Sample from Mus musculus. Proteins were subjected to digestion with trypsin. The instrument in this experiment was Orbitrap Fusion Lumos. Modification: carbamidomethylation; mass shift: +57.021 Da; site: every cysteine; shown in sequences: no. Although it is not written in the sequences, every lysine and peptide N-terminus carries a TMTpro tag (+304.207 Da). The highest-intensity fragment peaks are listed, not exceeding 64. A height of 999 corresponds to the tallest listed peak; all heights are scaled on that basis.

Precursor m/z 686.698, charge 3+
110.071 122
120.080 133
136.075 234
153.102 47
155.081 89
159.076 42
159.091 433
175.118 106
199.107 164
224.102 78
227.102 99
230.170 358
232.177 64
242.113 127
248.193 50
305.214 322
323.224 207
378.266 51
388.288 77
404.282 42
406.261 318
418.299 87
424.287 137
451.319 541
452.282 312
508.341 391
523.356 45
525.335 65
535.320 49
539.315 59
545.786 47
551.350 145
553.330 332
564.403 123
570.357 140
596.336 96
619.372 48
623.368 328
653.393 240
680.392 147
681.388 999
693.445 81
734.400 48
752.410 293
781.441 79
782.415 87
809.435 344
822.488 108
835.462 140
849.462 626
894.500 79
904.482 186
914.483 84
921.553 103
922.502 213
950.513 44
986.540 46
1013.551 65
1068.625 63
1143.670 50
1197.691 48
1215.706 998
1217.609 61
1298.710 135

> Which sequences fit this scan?
TFQPGSWTPEDGK, very high

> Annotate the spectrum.
120.080 (imm F), 155.081 (internal PG), 159.091 (imm W), 199.107 (internal TP), 224.102 (internal PGS-H2O), 227.102 (internal PE), 242.113 (internal PGS), 305.214 (intact tag), 378.266 (a1), 406.261 (b1), 451.319 (y1), 508.341 (y2), 525.335 (a2), 535.320 (b2-H2O), 553.330 (b2), 623.368 (y3), 653.393 (a3), 681.388 (b3), 734.400 (y4-H2O), 752.410 (y4), 835.462 (b5), 849.462 (y5), 894.500 (a6), 904.482 (b6-H2O), 922.502 (b6), 950.513 (y6)

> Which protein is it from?
NADH dehydrogenase [ubiquinone] 1 alpha subcomplex assembly factor 2 (Ndufaf2, Q59J78), residues 152 to 164.

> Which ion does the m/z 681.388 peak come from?
m/z 681.388 = b3; the first 3 residues (TFQ), charge 1+.

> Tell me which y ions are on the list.
y1, y2, y3, y4, y5 and y6.

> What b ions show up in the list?
b1, b2, b3, b5 and b6.